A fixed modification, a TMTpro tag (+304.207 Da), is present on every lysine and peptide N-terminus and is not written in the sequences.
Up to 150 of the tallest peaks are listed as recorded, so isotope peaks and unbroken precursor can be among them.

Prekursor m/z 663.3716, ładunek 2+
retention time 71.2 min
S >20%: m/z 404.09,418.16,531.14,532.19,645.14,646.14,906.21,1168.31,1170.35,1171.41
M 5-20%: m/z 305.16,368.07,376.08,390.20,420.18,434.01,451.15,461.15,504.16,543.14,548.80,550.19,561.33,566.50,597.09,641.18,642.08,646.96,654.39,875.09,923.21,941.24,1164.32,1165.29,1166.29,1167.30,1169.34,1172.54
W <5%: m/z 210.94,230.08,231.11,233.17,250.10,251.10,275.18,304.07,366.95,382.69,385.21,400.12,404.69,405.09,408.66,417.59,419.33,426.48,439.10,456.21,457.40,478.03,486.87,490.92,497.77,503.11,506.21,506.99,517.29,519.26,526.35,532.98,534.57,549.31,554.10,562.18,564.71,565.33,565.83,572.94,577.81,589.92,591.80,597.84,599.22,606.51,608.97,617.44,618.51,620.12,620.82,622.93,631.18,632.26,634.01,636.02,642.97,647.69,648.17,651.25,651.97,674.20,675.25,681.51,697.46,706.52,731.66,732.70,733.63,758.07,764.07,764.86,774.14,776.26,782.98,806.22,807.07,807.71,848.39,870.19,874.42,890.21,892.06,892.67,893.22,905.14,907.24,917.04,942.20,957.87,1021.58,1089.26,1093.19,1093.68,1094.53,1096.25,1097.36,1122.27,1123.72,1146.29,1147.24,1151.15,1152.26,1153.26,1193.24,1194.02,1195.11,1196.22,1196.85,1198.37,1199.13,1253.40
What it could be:
1. DVTYSAPLR (fairly high)
Modified residues: only the fixed ones
Molecular formula: C53[13C]7H97N13[15N]2O18
Calculated monoisotopic mass: 1324.7312 Da
Matched intensity: 15%
Cleavages seen: 6 of 8
Neutral mass: 1324.729 Da
Matched peaks:
- y7²⁺, 404.09
- y8, 906.21
- b1, 420.18
- b6, 941.24
- p-H2O²⁺, 654.39
- y5, 543.14
- y3-NH3, 368.07
- b6-H2O, 923.21
- b5, 870.19
- y3, 385.21
- y8 iso1, 907.24
- b2, 519.26
- b6 iso1, 942.20
- b3, 620.12

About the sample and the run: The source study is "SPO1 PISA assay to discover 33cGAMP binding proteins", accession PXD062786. Taxon: Bacillus phage SPO1. Experimental condition: material: phage-infected cell lysate; extract: soluble protein after heat treatment (PISA); multiplexed conditions: buffer control, 3′3′-cGAMP 200 µM, 3′3′-cGG 200 µM; heat gradient 48–58 °C. Protease for the digest: trypsin. Which instrument and fragmentation? Orbitrap Eclipse and CID. Expect fragment mass errors of up to 0.5 m/z.